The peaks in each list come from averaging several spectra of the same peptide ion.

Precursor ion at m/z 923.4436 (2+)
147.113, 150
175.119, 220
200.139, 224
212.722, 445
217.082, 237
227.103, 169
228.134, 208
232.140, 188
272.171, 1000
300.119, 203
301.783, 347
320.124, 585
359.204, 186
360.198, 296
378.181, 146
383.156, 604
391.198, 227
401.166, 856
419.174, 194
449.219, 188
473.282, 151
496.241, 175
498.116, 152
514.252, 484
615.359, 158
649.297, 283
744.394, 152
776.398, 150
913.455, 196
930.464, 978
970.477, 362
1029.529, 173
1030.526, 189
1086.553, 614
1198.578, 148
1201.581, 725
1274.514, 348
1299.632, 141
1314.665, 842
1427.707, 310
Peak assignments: y1 +K at 147.113 | y3 +C(cam)A at 378.181 | y4 +A at 449.219 | y6 +AE at 649.297 | y7 +I(me) at 776.398 | y8 +H at 913.455 | y9 +G at 970.477 | y12 +DTL at 1299.632 | y14 +GA at 1427.707 | b3 +FGD at 320.124 | y2-H2O at 200.139 | internal VGA at 228.134
Proposed peptide: FGDVGADTLGHI(me)AEAC(cam)AK (very strong)
Mods: methylation on I12 and carbamidomethylation on C16; Chemical formula: C79H124N22O27S; Matched intensity: 22%; Cleavages seen: 10 of 17; Order not fixed by the main ion series: F1-D3, G5-A6, D7-L9, A13-E14, C16-A17

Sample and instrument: organism=Escherichia coli. Fragmented by HCD.